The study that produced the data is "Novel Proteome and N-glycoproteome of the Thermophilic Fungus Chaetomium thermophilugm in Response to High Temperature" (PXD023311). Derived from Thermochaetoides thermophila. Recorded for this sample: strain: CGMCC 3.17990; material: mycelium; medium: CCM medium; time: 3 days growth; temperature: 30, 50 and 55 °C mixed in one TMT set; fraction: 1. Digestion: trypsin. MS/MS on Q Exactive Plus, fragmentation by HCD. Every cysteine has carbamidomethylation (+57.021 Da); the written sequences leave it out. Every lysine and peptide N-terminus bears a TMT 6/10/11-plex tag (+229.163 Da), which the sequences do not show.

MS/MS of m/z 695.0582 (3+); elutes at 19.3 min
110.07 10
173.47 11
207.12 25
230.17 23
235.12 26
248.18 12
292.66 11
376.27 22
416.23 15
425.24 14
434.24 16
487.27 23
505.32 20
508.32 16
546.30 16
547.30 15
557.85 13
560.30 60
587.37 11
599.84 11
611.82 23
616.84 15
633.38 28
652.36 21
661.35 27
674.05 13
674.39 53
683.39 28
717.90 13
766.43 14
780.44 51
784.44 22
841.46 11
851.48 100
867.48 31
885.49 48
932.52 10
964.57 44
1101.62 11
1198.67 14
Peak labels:
110.07	immonium H
207.12	PH-CO internal
230.17	cleaved tag
235.12	PH internal
376.27	y1
416.23	b2
487.27	b3
505.32	y2
560.30	b9(2+)
599.84	y8(2+)
616.84	b10(2+)
633.38	y3
652.36	b11(2+)
683.39	b5
766.43	b6-H2O
780.44	y4
784.44	b6
851.48	y5
867.48	b7-H2O
885.49	b7
964.57	y6
1101.62	y7
1198.67	y8
Putative IDs:
* ADAPVTTPHIAFQEK (confidence 0.99)
PTMs: only the fixed ones | Chemical formula: C89[13C]8H153N21[15N]2O27 | Calculated monoisotopic mass: 2082.1515 Da | Mass error: +0.6 ppm | Backbone bonds with an ion: 12 of 14 | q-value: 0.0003 | Source protein: GTPase-activating protein for-like protein (CTHT_0033600, G0S5U0) | Residues: 300-314 | Taxon: Chaetomium thermophilum | Precursor neutral mass: 2082.153 Da | Residues the ladder does not order: A1-D2, P4-V5